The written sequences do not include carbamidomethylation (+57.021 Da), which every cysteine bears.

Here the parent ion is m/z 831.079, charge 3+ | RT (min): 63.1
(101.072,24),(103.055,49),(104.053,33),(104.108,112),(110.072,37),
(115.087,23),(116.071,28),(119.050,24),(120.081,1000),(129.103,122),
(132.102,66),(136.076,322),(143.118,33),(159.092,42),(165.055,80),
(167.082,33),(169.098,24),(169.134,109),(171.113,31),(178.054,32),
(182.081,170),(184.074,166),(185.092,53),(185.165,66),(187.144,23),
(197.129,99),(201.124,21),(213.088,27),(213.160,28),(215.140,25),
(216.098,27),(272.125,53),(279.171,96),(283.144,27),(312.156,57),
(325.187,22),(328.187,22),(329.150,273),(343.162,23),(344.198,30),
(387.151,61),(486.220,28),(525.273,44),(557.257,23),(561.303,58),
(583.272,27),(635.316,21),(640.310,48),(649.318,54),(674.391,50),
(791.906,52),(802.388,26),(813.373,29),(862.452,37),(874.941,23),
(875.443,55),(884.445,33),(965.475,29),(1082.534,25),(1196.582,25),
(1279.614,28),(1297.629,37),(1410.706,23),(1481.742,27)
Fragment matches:
182.081 y1+
329.150 y2+
525.273 y4+
561.303 b5+
674.391 b6+
862.452 b8+
1082.534 b10+
1196.582 b11+
1297.629 b12+
649.318 b12++
1410.706 b13+
1481.742 b14+
216.098 b4-NH3++
1279.614 b12-H2O+
143.118 int GI-CO
169.134 int PV-CO
171.113 int GI
185.092 int DP-CO
187.144 int TI-CO
197.129 int PV
213.088 int DP
215.140 int TI
272.125 int VDG
312.156 int VDP
343.162 int AVDG
344.198 int PVF
387.151 int DGVD
104.053 imm(M)
120.081 imm(F)
136.076 imm(Y)
Best hit: KFDGILGMGYNTIAVDGVDPVFY (0.99)
Share of listed intensity explained: 65% | Backbone bonds with an ion: 11 of 22 | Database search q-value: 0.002 | Neutral mass: 2490.215 Da | Peptide ends: one end was not made by the enzyme | Residues the ladder does not order: K1-I5, G7-M8, G9-Y10, V15-D19, P20-V21

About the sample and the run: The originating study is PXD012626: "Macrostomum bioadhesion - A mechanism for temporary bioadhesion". Derived from Macrostomum lignano. Recorded for this sample: strain: DV1; material: tail tissue; extract: deglycosylated. Proteins were digested with Lys-N. Instrument: Q Exactive, HCD.